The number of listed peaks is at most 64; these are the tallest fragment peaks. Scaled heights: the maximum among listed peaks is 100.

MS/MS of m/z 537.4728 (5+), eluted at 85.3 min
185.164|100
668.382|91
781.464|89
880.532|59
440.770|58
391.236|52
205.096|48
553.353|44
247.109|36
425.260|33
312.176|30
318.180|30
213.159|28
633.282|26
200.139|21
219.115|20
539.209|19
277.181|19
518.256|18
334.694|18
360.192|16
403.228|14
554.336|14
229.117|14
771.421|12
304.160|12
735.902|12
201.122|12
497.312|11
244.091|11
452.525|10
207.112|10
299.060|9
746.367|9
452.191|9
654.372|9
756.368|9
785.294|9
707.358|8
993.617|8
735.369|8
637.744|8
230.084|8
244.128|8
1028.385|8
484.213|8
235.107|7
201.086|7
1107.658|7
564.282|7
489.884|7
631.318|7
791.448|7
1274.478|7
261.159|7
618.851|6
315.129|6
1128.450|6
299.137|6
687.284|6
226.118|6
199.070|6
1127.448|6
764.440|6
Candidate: GFLVM(ox)VEC(cys)KAYAENIVIDKLHR - high, 85%
Mods: oxidation on M5 and cysteinylation on C8 | Formula: C118H191N31O34S3 | Theoretical neutral mass: 2682.3332 Da | Matched intensity: 81% | Cleavages seen: 17 of 21 | Observed mass: 2682.328 Da
Peak annotations: int. LV-CO = 185.164; int. KA = 200.139; int. AE = 201.086; int. VE-CO = 201.122; b2 = 205.096; int. AY-CO = 207.112; int. LV = 213.159; int. VM(ox)-CO = 219.115; int. VE = 229.117; int. AY = 235.107; int. EN = 244.091; int. DK = 244.128; int. VM(ox) = 247.109; y6 3+ = 261.159; y4 2+ = 277.181; y2 = 312.176; int. AEN = 315.129; b3 = 318.180; y5 2+ = 334.694; int. LVM(ox) = 360.192; y6 2+ = 391.236; y3 = 425.260; y7 2+ = 440.770; y8 2+ = 497.312; y4 = 553.353; y9 2+ = 554.336; b5 = 564.282; y10 2+ = 618.851; y15 3+ = 631.318; y11 2+ = 654.372; y5 = 668.382; y17 3+ = 707.358; y12 2+ = 735.902; y18 3+ = 756.368; y6-NH3 = 764.440; y13 2+ = 771.421; y6 = 781.464; y7 = 880.532; y8 = 993.617; y9 = 1107.658

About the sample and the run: Species listed for the study: Homo sapiens and Doryteuthis pealeii. Proteins were subjected to digestion with trypsin. Spectra from Orbitrap Exploris 480, fragmentation method HCD.